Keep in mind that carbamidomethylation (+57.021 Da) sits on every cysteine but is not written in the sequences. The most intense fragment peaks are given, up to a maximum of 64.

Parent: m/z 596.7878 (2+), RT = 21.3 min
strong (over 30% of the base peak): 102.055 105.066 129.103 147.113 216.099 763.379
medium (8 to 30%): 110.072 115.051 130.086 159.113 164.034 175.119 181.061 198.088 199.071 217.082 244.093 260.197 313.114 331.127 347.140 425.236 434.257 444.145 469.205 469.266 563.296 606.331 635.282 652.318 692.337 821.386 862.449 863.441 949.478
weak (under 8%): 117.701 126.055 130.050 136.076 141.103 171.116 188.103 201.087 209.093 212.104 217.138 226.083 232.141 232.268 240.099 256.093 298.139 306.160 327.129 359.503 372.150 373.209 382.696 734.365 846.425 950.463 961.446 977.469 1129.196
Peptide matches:
  GGESVAEEMRK (prob. 0.99)
Mods: none
Monoisotopic mass: 1191.5554 Da
Cleavages seen: 8 of 10
Neutral mass: 1191.561 Da
Order not fixed by the main ion series: M9-R10
Fragment assignments: 102.055 immonium E; 115.051 b2; 129.103 y1-H2O; 130.086 y1-NH3; 147.113 y1; 216.099 a3; 226.083 b3-H2O; 244.093 b3; 313.114 b4-H2O; 331.127 b4; 434.257 y3; 563.296 y4; 692.337 y5; 763.379 y6; 862.449 y7; 949.478 y8

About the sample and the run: Experimental condition: material: cell pellet. Digestion protease: trypsin. MS used: Q Exactive.